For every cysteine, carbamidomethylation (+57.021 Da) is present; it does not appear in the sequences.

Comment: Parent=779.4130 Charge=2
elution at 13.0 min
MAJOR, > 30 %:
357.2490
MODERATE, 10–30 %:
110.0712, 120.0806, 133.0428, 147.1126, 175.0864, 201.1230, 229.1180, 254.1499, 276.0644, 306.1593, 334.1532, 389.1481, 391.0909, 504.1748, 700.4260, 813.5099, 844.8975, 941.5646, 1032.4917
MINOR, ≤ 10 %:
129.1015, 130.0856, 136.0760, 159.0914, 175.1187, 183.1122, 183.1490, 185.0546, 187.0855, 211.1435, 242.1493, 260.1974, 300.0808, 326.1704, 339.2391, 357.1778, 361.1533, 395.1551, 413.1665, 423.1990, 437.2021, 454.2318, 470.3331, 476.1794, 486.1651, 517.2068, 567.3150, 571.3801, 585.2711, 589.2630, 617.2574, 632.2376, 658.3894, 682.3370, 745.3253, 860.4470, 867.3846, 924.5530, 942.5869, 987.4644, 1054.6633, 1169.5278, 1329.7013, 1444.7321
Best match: IDCDIQLETIPLK
Est. probability: 0.99
Mods: only the fixed ones
Calculated mass: 1556.8120 Da
Share of listed intensity explained: 60%
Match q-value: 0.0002
Precursor neutral mass: 1556.811 Da
Peak assignments:
  129.1015 y1-H2O
  130.0856 y1-NH3
  133.0428 immonium C(cam)
  147.1126 y1
  183.1490 internal IP-CO
  201.1230 a2
  211.1435 internal IP
  229.1180 b2
  242.1493 internal IQ
  260.1974 y2
  276.0644 internal DC
  339.2391 y3-H2O
  357.1778 internal DIQ
  357.2490 y3
  361.1533 a3
  389.1481 b3
  391.0909 internal DCD
  470.3331 y4
  476.1794 a4
  486.1651 b4-H2O
  504.1748 b4
  517.2068 internal CDIQ
  571.3801 y5
  589.2630 a5
  617.2574 b5
  700.4260 y6
  813.5099 y7
  941.5646 y8
  1329.7013 y11
  1444.7321 y12

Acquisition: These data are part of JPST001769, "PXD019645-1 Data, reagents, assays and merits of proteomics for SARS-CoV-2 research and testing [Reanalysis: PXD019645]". Digestion protease: trypsin. Recorded on Orbitrap Fusion Lumos.